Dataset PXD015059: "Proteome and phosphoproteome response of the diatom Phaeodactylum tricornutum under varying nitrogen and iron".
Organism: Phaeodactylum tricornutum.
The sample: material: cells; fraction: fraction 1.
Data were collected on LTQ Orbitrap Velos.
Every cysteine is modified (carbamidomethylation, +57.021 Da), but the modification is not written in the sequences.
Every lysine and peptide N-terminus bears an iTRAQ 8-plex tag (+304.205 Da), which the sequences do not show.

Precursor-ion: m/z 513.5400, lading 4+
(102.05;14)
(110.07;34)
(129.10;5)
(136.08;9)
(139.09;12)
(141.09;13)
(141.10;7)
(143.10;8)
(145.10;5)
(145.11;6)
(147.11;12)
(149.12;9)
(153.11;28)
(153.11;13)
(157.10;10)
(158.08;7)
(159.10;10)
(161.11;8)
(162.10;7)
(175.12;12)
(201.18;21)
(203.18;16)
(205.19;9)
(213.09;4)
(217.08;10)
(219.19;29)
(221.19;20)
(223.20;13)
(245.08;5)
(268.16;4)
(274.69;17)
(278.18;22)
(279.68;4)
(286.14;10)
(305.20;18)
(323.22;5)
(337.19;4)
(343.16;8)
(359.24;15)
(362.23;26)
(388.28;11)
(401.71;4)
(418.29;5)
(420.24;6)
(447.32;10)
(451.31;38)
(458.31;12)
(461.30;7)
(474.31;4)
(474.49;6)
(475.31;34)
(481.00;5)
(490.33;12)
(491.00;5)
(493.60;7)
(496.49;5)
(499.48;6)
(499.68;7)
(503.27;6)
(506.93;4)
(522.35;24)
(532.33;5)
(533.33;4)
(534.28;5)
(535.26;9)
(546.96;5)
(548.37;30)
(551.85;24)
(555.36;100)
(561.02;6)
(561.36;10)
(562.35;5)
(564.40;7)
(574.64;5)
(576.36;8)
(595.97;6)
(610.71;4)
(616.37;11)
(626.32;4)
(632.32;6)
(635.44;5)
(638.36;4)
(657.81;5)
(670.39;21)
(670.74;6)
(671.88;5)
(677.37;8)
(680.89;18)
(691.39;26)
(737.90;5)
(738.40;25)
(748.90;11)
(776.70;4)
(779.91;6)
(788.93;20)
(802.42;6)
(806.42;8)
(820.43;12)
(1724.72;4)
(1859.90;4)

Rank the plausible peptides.
GLTDEEKDPVALR
Probability: 99%

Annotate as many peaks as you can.
y5 = 555.36 | b2 = 475.31 | a3 = 548.37 | b1 = 362.23 | b4 = 691.39 | y10²⁺ = 738.40 | y7²⁺ = 551.85 | y5²⁺ = 278.18 | y6 = 670.39 | y11²⁺ = 788.93 | y9²⁺ = 680.89 | y3 = 359.24 | imm E = 102.05 | y4 = 458.31 | b5 = 820.43 | y1 = 175.12 | b8²⁺ = 748.90 | y8²⁺ = 616.37 | a2 = 447.32 | int. EKD = 677.37 | int. DEEK = 806.42 | b3 = 576.36 | y11-H2O²⁺ = 779.91 | b5-H2O = 802.42 | y9-H2O²⁺ = 671.88 | int. PVA = 268.16

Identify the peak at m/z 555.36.
The peak at m/z 555.36 is assigned to y5, which represents the last 5 residues (PVALR), charge 1+.